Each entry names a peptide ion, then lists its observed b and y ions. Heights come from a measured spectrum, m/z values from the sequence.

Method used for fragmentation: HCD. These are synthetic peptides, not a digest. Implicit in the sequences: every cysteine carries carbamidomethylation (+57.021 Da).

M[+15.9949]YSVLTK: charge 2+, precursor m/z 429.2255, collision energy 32
• 147.113	70 y1
• 248.160	100 y2
• 311.106	20 b2
• 361.245	60 y3
• 398.138	6 b3
• 460.313	25 y4
• 497.206	2 b4
• 547.345	70 y5
• 710.408	25 y6

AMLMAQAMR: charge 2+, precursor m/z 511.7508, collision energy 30
• 175.119	10 y1
• 203.085	60 b2
• 306.159	5 y2
• 316.169	29 b3
• 354.170	3 y6²⁺
• 377.197	11 y3
• 410.712	5 y7²⁺
• 505.255	23 y4
• 518.247	2 b5
• 576.292	94 y5
• 707.333	100 y6
• 820.417	85 y7
• 951.457	2 y8

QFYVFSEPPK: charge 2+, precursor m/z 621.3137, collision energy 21
• 244.166	7 y2
• 276.134	21 b2
• 341.218	50 y3
• 439.198	11 b3
• 470.261	7 y4
• 483.750	7 y8²⁺
• 538.266	7 b4
• 557.293	36 y5
• 704.361	100 y6
• 803.430	32 y7
• 966.493	50 y8
• 1113.562	4 y9

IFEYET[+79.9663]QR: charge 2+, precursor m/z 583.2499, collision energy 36
• 175.119	63 y1
• 261.160	88 b2
• 303.178	100 y2
• 388.652	3 y5²⁺
• 390.202	16 b3
• 484.192	6 y3
• 553.266	4 b4
• 613.234	8 y4
• 776.297	41 y5
• 905.340	20 y6
• 1052.408	20 y7

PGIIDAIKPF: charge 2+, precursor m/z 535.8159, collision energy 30
• 155.081	45 b2
• 263.139	100 y2
• 268.166	48 b3
• 381.250	14 b4
• 391.234	21 y3
• 453.276	9 b9²⁺
• 496.277	17 b5
• 504.318	4 y4
• 567.314	20 b6
• 575.355	7 y5
• 680.398	14 b7
• 690.382	23 y6
• 803.466	23 y7
• 808.493	12 b8
• 973.572	12 y9

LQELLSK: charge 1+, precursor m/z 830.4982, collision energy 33
• 147.113	8 y1
• 234.145	21 y2
• 242.150	50 b2
• 347.229	26 y3
• 371.193	100 b3
• 460.313	21 y4
• 484.277	46 b4
• 589.356	18 y5
• 597.361	6 b5
• 717.414	4 y6

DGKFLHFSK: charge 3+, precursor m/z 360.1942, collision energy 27
• 147.113	40 y1
• 173.056	11 b2
• 191.110	1 y3²⁺
• 234.145	59 y2
• 259.640	43 y4²⁺
• 301.151	10 b3
• 316.182	30 y5²⁺
• 349.685	35 b6²⁺
• 381.213	100 y3
• 389.716	78 y6²⁺
• 423.219	10 b7²⁺
• 448.219	34 b4
• 453.763	22 y7²⁺
• 466.735	12 b8²⁺
• 482.274	39 y8²⁺
• 518.272	61 y4
• 561.303	30 b5
• 631.356	26 y5
• 698.362	24 b6
• 778.425	26 y6

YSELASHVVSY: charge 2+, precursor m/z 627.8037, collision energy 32
• 182.081	90 y1
• 251.103	44 b2
• 269.113	100 y2
• 368.182	4 y3
• 380.145	12 b3
• 394.682	13 b7²⁺
• 493.229	7 b4
• 604.309	10 y5
• 691.341	15 y6
• 762.378	15 y7
• 788.357	31 b7
• 875.462	17 y8
• 887.426	54 b8
• 986.494	36 b9
• 1004.505	13 y9
• 1073.526	11 b10
• 1091.537	20 y10

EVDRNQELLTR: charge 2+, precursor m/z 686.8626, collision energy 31
• 175.119	45 y1
• 276.167	11 y2
• 389.251	9 y3
• 436.199	10 b7²⁺
• 492.741	3 b8²⁺
• 500.246	10 b4
• 502.335	33 y4
• 515.294	100 y8²⁺
• 572.807	3 y9²⁺
• 614.289	3 b5
• 622.341	53 y10²⁺
• 631.377	11 y5
• 759.436	11 y6
• 871.390	35 b7
• 873.479	27 y7
• 984.474	26 b8
• 1097.559	15 b9
• 1198.606	17 b10

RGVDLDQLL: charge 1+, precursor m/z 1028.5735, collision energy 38
• 132.102	2 y1
• 214.130	2 b2
• 245.186	2 y2
• 313.198	15 b3
• 428.225	100 b4
• 541.309	11 b5
• 656.336	96 b6
• 784.395	6 b7
• 897.479	4 b8

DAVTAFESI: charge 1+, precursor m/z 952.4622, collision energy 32
• 132.102	17 y1
• 187.071	98 b2
• 219.134	45 y2
• 286.140	100 b3
• 387.187	81 b4
• 458.225	77 b5
• 495.245	11 y4
• 605.293	26 b6
• 734.336	9 b7

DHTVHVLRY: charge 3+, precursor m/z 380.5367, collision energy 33
• 182.081	21 y1
• 253.093	50 b2
• 295.638	9 b5²⁺
• 338.182	29 y2
• 344.200	50 y5²⁺
• 354.141	30 b3
• 444.259	3 y7²⁺
• 451.266	87 y3
• 453.209	11 b4
• 550.335	100 y4
• 590.268	7 b5
• 687.394	24 y5